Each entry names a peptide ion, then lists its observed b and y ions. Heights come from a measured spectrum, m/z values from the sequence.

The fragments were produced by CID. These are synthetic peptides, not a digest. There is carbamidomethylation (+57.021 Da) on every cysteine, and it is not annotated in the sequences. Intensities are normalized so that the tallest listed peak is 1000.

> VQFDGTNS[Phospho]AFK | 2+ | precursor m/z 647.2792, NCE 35
228.134=230 [b2];
294.181=30 [y2];
365.218=20 [y3];
374.157=10 [y6++];
375.203=60 [b3];
460.181=10 [y8++];
490.230=120 [b4];
532.217=80 [y4];
533.716=40 [y9++];
547.251=20 [b5];
597.745=1000 [y10++];
747.307=20 [y6];
762.342=20 [b7];
804.329=130 [y7];
919.356=140 [y8];
1000.377=10 [b9];
1066.424=650 [y9];
1147.446=30 [b10]

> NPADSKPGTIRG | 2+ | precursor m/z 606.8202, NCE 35
212.103=120 [b2];
283.140=70 [b3];
364.724=40 [y7++];
384.188=10 [b8++];
398.167=290 [b4];
408.240=200 [y8++];
446.272=30 [y4];
465.754=70 [y9++];
485.199=160 [b5];
501.272=350 [y10++];
503.294=70 [y5];
549.799=1000 [y11++];
569.304=250 [b11++];
600.346=1000 [y6];
613.294=40 [b6];
710.347=50 [b7];
728.441=170 [y7];
815.473=650 [y8];
930.500=480 [y9];
981.500=10 [b10];
1001.537=120 [y10]

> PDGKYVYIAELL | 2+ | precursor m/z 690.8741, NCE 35
245.186=146 [y2];
374.229=42 [y3];
398.203=62 [b4];
445.266=83 [y4];
468.745=21 [b8++];
504.263=42 [b9++];
556.324=208 [y9++];
558.350=83 [y5];
561.267=83 [b5];
568.785=896 [b10++];
584.834=62 [y10++];
625.327=1000 [b11++];
642.348=125 [y11++];
660.335=583 [b6];
721.413=167 [y6];
820.482=42 [y7];
823.398=208 [b7];
936.483=542 [b8];
983.545=21 [y8];
1007.520=229 [b9];
1136.562=417 [b10];
1168.661=42 [y10];
1249.646=21 [b11]

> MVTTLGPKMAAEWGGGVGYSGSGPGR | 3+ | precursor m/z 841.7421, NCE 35
329.193=120 [y3];
332.164=20 [b3];
386.215=470 [y4];
414.736=30 [b8++];
419.196=20 [y9++];
433.212=20 [b4];
468.730=70 [y10++];
473.247=220 [y5];
497.241=140 [y11++];
515.775=20 [b10++];
525.752=70 [y12++];
530.268=860 [y6];
546.296=120 [b5];
551.293=50 [b11++];
554.263=140 [y13++];
603.317=80 [b6];
615.815=40 [b12++];
617.300=980 [y7];
647.302=300 [y14++];
700.370=100 [b7];
708.854=290 [b13++];
711.823=130 [y15++];
737.365=300 [b14++];
747.342=60 [y16++];
765.876=260 [b15++];
780.363=850 [y8];
782.861=80 [y17++];
794.387=940 [b16++];
828.465=180 [b8];
837.385=730 [y9];
848.381=20 [y18++];
872.431=710 [b18++];
936.453=440 [y10];
953.963=730 [b19++];
959.505=60 [b9];
960.955=220 [y20++];
989.465=660 [y21++];
993.475=170 [y11];
997.479=1000 [b20++];
1025.990=320 [b21++];
1030.542=90 [b10];
1046.007=90 [y22++];
1050.496=370 [y12];
1069.506=940 [b22++];
1096.531=80 [y23++];
1098.017=410 [b23++];
1101.579=120 [b11];
1107.518=410 [y13];
1147.055=100 [y24++];
1175.054=40 [b25++];
1196.589=20 [y25++];
1230.622=290 [b12];
1293.597=60 [y14];
1416.701=150 [b13];
1422.640=10 [y15];
1473.723=100 [b14];
1493.677=10 [y16];
1530.744=50 [b15];
1587.766=20 [b16]

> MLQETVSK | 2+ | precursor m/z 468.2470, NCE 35
217.634=420 [y4++];
234.145=50 [y2];
245.132=270 [b2];
333.213=20 [y3];
346.185=80 [y6++];
373.190=70 [b3];
402.727=70 [y7++];
434.261=60 [y4];
502.233=30 [b4];
563.304=240 [y5];
603.281=10 [b5];
691.362=1000 [y6];
702.349=20 [b6];
789.381=20 [b7];
804.446=160 [y7]

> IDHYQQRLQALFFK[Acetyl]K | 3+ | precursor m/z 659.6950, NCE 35
317.218=74 [y2];
366.177=185 [b3];
462.271=74 [y7++];
464.287=111 [y3];
471.233=111 [b7++];
518.813=37 [y8++];
527.775=148 [b8++];
529.241=148 [b4];
591.804=148 [b9++];
596.864=222 [y9++];
611.355=185 [y4];
627.323=333 [b10++];
683.865=259 [b11++];
724.922=1000 [y11++];
757.399=296 [b12++];
785.358=37 [b6];
795.476=185 [y6];
806.454=667 [y12++];
830.933=370 [b13++];
874.983=444 [y13++];
915.986=333 [b14++];
923.535=111 [y7];
932.497=148 [y14++];
1036.619=74 [y8]

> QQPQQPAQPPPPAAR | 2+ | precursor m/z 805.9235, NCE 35
257.124=10 [b2];
354.177=200 [b3];
482.236=20 [b4];
511.299=30 [y5];
565.309=30 [y11++];
608.352=50 [y6];
610.294=60 [b5];
677.865=680 [y13++];
705.404=1000 [y7];
707.347=20 [b6];
741.894=30 [y14++];
778.384=50 [b7];
833.463=40 [y8];
904.500=20 [y9];
906.443=240 [b8];
1001.553=460 [y10];
1003.496=30 [b9];
1100.548=10 [b10];
1129.611=40 [y11];
1354.723=90 [y13]

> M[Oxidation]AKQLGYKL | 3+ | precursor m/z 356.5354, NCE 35
132.102=30 [y1];
212.134=30 [y3++];
219.080=30 [b2];
238.120=70 [b4++];
240.644=140 [y4++];
260.197=50 [y2];
294.662=280 [b5++];
297.186=200 [y5++];
323.173=250 [b6++];
347.175=230 [b3];
361.216=10 [y6++];
404.705=10 [b7++];
423.260=290 [y3];
425.263=100 [y7++];
460.782=220 [y8++];
468.752=90 [b8++];
475.233=330 [b4];
480.282=1000 [y4];
588.317=40 [b5];
593.366=110 [y5]

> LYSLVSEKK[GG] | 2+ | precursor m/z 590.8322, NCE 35
261.156=420 [y1];
277.155=230 [b2];
303.166=20 [y4++];
352.701=30 [y5++];
364.187=130 [b3];
389.251=270 [y2];
452.759=160 [y7++];
460.758=390 [b8++];
477.271=270 [b4];
518.293=250 [y3];
534.290=780 [y8++];
576.339=490 [b5];
605.325=1000 [y4];
663.371=70 [b6];
704.394=750 [y5];
792.414=100 [b7];
817.478=190 [y6];
904.510=770 [y7];
920.509=610 [b8];
1067.573=30 [y8]

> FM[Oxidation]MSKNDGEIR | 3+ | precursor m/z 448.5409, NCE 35
175.119=40 [y1];
288.203=100 [y2];
295.111=100 [b2];
321.143=10 [b5++];
352.172=20 [y6++];
378.164=20 [b6++];
416.220=50 [y7++];
417.246=40 [y3];
426.152=50 [b3];
435.678=130 [b7++];
459.736=90 [y8++];
474.267=110 [y4];
513.184=20 [b4];
525.256=1000 [y9++];
528.710=30 [b9++];
585.252=20 [b10++];
589.294=60 [y5];
598.774=230 [y10++];
641.279=20 [b5];
703.337=30 [y6]